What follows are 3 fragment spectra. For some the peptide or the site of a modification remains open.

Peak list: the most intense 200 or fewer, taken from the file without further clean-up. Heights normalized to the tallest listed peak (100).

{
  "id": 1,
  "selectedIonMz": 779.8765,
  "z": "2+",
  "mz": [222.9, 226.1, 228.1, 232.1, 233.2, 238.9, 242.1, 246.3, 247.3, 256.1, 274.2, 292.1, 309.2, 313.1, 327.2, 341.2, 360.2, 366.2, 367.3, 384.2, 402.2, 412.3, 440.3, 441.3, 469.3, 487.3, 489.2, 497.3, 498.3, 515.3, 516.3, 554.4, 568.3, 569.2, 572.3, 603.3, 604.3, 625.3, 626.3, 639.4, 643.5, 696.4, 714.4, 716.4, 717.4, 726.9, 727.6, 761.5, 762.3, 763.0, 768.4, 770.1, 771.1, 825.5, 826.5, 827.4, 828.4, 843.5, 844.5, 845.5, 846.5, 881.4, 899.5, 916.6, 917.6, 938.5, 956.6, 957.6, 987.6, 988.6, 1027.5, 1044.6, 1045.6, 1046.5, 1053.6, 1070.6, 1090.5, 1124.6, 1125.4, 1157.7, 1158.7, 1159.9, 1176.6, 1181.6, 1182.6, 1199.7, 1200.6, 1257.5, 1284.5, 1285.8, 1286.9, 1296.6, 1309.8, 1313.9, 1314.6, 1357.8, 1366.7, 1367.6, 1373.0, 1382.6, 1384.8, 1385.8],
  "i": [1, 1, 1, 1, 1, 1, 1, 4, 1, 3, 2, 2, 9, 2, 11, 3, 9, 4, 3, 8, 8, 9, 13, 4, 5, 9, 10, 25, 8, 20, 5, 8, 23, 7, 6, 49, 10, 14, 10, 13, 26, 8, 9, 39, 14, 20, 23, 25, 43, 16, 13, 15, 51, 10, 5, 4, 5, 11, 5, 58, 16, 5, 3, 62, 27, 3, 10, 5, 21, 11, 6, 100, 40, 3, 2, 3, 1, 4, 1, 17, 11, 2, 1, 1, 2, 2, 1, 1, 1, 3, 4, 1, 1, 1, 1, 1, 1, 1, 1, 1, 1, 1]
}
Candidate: E[Carbamidomethyl]SQIGAAELNENAR
Confidence: medium, 70%
Identified fragments: 256.1 [b2-H2O+], 360.2 [y3+], 384.2 [b3-H2O+], 402.2 [b3+], 487.3 [a4+], 489.2 [y4+], 497.3 [b4-H2O+], 515.3 [b4+], 516.3 [b4+ iso1], 554.4 [b5-H2O+], 572.3 [b5+], 603.3 [y5+], 604.3 [y5+ iso1], 625.3 [b6-H2O+], 643.5 [b6+], 696.4 [b7-H2O+], 714.4 [b7+], 716.4 [y6+], 717.4 [y6+ iso1], 771.1 [p-H2O++], 825.5 [b8-H2O+], 828.4 [y7-NH3+], 843.5 [b8+], 844.5 [b8+ iso1], 845.5 [y7+], 846.5 [y7+ iso1], 899.5 [y8-NH3+], 916.6 [y8+], 917.6 [y8+ iso1], 938.5 [b9-H2O+], 956.6 [b9+], 957.6 [b9+ iso1], 987.6 [y9+], 988.6 [y9+ iso1], 1027.5 [y10-NH3+], 1044.6 [y10+], 1045.6 [y10+ iso1], 1070.6 [b10+], 1157.7 [y11+], 1158.7 [y11+ iso1], 1199.7 [b11+], 1200.6 [b11+ iso1], 1285.8 [y12+]

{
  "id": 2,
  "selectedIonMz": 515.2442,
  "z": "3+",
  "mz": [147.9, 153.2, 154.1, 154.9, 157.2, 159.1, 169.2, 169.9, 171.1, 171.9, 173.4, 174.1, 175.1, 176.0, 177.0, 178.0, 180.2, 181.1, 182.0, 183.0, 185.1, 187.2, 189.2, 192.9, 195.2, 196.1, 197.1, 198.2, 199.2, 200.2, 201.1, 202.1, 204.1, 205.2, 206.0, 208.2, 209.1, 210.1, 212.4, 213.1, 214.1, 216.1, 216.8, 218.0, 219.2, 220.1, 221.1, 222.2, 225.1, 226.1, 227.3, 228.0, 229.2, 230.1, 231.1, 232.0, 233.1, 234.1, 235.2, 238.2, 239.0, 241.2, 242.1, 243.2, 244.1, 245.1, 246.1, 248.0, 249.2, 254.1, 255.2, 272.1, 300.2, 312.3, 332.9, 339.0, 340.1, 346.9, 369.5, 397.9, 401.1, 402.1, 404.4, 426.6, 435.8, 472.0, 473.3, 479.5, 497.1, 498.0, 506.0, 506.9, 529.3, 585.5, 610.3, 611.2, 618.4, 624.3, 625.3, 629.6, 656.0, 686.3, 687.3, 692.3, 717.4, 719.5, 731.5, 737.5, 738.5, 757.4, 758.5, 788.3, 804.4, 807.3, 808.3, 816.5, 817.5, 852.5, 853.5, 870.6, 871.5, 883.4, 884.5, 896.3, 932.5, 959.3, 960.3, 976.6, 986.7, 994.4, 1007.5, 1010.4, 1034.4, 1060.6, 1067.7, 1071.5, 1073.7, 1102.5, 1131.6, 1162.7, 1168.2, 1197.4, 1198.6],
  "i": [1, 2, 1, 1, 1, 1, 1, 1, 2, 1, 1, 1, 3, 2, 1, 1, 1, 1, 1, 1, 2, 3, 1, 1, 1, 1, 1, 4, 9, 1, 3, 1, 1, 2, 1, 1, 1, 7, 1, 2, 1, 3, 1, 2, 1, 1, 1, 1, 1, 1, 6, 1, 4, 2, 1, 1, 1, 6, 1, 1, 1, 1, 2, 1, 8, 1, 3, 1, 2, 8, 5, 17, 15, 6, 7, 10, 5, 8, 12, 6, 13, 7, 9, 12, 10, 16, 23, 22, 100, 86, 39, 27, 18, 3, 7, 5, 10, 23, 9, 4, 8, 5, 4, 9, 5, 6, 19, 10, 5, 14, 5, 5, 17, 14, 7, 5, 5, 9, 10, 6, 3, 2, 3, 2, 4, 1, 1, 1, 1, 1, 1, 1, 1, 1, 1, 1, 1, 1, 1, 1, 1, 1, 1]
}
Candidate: [Carbamidomethyl]-HYNGYDINYISK
Confidence: medium, 65%
Not ruled out: H[Carbamidomethyl]YNGYDINYISK, very low, 10%
Identified fragments, taking the likeliest candidate: 216.1 [y2-H2O+], 234.1 [y2+], 369.5 [y6++], 404.4 [b6++], 426.6 [y7++], 529.3 [b4+], 624.3 [y5+], 625.3 [y5+ iso1], 656.0 [b10++], 692.3 [b5+], 737.5 [y6+], 738.5 [y6+ iso1], 807.3 [b6+], 808.3 [b6+ iso1], 852.5 [y7+]

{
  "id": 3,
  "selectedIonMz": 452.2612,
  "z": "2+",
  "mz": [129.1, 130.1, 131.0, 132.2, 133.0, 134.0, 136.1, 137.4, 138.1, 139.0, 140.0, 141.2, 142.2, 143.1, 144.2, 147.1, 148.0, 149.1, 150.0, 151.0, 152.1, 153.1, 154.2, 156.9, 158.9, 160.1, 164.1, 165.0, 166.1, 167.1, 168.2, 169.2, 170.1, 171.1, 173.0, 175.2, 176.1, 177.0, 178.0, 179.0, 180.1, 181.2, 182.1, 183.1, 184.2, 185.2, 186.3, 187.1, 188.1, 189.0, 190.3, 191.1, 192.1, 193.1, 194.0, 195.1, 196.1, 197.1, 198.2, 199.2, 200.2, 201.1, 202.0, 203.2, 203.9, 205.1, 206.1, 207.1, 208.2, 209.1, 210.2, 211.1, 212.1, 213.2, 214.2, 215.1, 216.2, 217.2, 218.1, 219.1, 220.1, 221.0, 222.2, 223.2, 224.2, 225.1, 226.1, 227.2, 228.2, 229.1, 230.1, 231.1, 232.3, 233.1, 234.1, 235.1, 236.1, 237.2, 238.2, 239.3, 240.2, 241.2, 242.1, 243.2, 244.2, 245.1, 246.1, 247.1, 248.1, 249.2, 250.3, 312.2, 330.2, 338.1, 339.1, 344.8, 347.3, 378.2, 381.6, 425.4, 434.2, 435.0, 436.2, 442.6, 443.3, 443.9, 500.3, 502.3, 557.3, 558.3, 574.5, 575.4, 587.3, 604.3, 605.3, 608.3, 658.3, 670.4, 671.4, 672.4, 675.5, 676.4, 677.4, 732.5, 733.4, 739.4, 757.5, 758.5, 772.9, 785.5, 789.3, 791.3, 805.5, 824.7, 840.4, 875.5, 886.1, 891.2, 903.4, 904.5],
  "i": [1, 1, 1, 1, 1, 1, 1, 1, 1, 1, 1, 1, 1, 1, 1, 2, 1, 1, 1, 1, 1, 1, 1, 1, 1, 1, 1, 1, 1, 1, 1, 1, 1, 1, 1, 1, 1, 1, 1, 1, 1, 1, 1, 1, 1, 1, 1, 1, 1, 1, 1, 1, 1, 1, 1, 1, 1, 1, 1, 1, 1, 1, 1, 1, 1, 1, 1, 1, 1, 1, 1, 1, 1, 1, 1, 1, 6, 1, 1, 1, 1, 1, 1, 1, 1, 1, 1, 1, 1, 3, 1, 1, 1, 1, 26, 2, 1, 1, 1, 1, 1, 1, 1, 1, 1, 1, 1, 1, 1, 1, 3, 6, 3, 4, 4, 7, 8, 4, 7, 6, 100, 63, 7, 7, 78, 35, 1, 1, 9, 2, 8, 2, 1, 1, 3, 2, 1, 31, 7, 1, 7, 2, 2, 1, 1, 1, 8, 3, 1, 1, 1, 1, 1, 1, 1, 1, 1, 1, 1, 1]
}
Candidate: [Formyl]-LSTNLISK
Confidence: fairly high, 90%
Identified fragments: 147.1 [y1+], 216.2 [y2-H2O+], 229.1 [b2+], 234.1 [y2+], 312.2 [b3-H2O+], 347.3 [y3+], 443.3 [p-H2O++], 557.3 [b5+], 558.3 [b5+ iso1], 574.5 [y5+], 575.4 [y5+ iso1], 670.4 [b6+], 671.4 [b6+ iso1], 675.5 [y6+], 676.4 [y6+ iso1], 757.5 [b7+], 758.5 [b7+ iso1]

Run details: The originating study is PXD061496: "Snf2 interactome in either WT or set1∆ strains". Sample organism: Saccharomyces cerevisiae. The study asks whether the histone H3K4 methyltransferase complex SET1C/COMPASS interacts with and methylates the SWI/SNF remodeler subunit Snf2 in vivo. GFP-tagged Snf2 was affinity-purified with GFP nanobodies from wild-type and set1 deletion yeast strains (three biological replicates each, plus untagged controls), and co-purifying proteins and modifications were identified by LC-MS/MS. Enzyme: trypsin. The peptides were measured on Orbitrap Fusion. Expect fragment mass errors of up to 0.5 m/z.